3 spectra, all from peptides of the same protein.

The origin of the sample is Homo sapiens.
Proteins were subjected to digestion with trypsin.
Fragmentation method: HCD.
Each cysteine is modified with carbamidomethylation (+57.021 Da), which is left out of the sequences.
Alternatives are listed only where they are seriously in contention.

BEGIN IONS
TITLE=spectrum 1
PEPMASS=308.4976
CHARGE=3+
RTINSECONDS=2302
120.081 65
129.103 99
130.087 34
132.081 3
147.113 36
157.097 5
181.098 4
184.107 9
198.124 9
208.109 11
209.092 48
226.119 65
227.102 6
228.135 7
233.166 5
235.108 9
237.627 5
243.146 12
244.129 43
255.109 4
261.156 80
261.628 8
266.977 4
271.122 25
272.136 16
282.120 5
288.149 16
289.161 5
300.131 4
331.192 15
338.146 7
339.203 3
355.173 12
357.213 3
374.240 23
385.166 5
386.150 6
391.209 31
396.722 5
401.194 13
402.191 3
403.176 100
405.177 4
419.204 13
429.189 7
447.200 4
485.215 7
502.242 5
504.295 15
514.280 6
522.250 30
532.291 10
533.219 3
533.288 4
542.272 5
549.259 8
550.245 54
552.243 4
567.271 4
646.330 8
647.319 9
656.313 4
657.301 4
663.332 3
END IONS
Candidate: MRDFINK (very strong, 99%)
Fragment annotation: imm. F 120.081, y1-H2O+ 129.103, y1-NH3+ 130.087, y1+ 147.113, int IN 228.135, y2-H2O+ 243.146, y2-NH3+ 244.129, y2+ 261.156, b2-NH3+ 271.122, int RD 272.136, b2+ 288.149, y3-NH3+ 357.213, y3+ 374.240, b3-H2O+ 385.166, b3-NH3+ 386.150, y6++ 396.722, b3+ 403.176, int RDF 419.204, a4+ 522.250, int RDFI 532.291, b4-NH3+ 533.219, b4+ 550.245, b5+ 663.332

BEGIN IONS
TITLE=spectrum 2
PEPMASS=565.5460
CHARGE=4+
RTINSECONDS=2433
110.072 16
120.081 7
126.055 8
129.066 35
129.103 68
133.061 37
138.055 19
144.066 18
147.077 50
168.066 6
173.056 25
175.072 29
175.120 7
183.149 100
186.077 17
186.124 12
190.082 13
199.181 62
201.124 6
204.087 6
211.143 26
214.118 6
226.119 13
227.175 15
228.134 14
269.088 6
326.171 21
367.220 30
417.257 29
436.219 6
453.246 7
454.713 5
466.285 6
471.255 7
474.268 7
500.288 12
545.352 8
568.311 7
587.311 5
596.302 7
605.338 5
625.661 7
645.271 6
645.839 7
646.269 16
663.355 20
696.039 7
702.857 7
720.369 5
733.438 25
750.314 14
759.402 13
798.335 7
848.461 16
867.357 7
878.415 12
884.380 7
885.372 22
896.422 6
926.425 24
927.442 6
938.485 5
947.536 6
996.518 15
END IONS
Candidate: SSPLDNKLNVEDVDSTKNRK (very strong, 99%)
Fragment annotation: y1-H2O+ 129.103, a2+ 147.077, b2+ 175.072, int PLD 326.171, y6++ 367.220, y3+ 417.257, int LDNK 471.255, y8++ 474.268, y4+ 545.352, int PLDNK 568.311, y15+++ 587.311, y10++ 596.302, y16+++ 625.661, y11++ 645.839, y17+++ 663.355, y12++ 702.857, y6+ 733.438, y13++ 759.402, y7+ 848.461, y8+ 947.536

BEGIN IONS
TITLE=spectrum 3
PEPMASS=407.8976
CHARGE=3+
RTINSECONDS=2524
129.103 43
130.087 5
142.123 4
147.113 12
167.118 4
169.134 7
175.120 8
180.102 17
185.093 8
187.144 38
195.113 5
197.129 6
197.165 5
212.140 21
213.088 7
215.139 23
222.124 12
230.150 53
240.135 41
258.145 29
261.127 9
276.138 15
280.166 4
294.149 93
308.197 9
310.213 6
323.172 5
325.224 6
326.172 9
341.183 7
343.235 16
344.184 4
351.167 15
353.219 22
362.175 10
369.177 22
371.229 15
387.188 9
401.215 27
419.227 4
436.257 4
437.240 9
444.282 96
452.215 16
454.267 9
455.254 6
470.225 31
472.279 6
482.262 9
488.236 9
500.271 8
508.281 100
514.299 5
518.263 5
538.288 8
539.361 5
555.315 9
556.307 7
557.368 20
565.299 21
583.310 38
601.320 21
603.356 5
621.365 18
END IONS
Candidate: EKETLITIM[Oxidation]K (very strong, 99%)
Fragment annotation: y1-H2O+ 129.103, y1-NH3+ 130.087, y1+ 147.113, b3-H2O++ 185.093, int TL-CO 187.144, int TL-H2O 197.129, int TL 215.139, a2+ 230.150, b2-H2O+ 240.135, b2+ 258.145, int IM[Oxidation] 261.127, y2-H2O+ 276.138, y2+ 294.149, int ETL-H2O 326.172, y3-CH4SO+ 343.235, int ETL 344.184, int TIM[Oxidation] 362.175, b3-H2O+ 369.177, b3+ 387.188, y4-CH4SO+ 444.282, b4-H2O+ 470.225, int KETL 472.279, b4+ 488.236, y4+ 508.281, b9++ 538.288, y5-CH4SO+ 557.368, b5-H2O+ 583.310, b5+ 601.320, y5-H2O+ 603.356, y5+ 621.365

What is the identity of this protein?
Secretogranin-3 (SCG3, Q8WXD2).

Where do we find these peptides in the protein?
SSPLDNKLNVEDVDSTKNRK (96-115), EKETLITIMK (295-304), MRDFINK (436-442).

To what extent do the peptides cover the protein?
Of 468 residues, they cover 37 (8%).